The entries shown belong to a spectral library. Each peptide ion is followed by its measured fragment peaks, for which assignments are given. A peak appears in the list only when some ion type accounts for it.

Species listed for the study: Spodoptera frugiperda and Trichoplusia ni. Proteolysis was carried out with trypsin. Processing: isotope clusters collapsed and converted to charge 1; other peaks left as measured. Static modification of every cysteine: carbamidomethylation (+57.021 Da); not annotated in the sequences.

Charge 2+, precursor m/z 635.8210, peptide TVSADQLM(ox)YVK
1070.519 [11] [y9]  1006.520 [19] [y9-CH4SO]  983.488 [2] [y8]  919.493 [3] [y8-CH4SO]  912.449 [4] [y7]
848.451 [4] [y7-CH4SO]  780.403 [1] [y6-NH3]  669.365 [3] [y5]  605.367 [2] [y5-CH4SO]  556.281 [4] [y4]
504.212 [1] [DQLM(ox) internal]  492.283 [5] [y4-CH4SO]  424.187 [1] [LM(ox)Y internal]  409.246 [5] [y3]  402.162 [2] [SADQ internal]
288.155 [3] [b3]  274.102 [3] [SAD internal]  270.144 [4] [b3-H2O]  246.181 [2] [y2]  244.093 [3] [DQ internal]
201.123 [21] [b2]  187.108 [2] [VS internal]  173.129 [100] [a2]  169.097 [1] [VS-H2O internal]  159.113 [2] [VS-CO internal]
159.077 [6] [SA internal]  147.113 [8] [y1]  136.076 [4] [imm. Y]  131.082 [7] [SA-CO internal]  130.086 [5] [y1-NH3]
129.102 [9] [y1-H2O]
Confidence: 99%

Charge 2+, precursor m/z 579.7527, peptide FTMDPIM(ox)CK
910.380 [3] [y7]  846.384 [6] [y7-CH4SO]  779.342 [4] [y6]  715.344 [4] [y6-CH4SO]  664.315 [37] [y5]
600.318 [31] [y5-CH4SO]  454.177 [14] [y3]  390.182 [13] [y3-CH4SO]  358.179 [7] [PIM(ox) internal]  348.121 [3] [TMD internal]
307.144 [10] [y2]  249.123 [46] [b2]  231.113 [13] [b2-H2O]  221.128 [100] [a2]  147.113 [10] [y1]
133.043 [4] [imm. C(cam)]  130.087 [8] [y1-NH3]  129.102 [13] [y1-H2O]  120.081 [86] [imm. F]
Confidence: 99%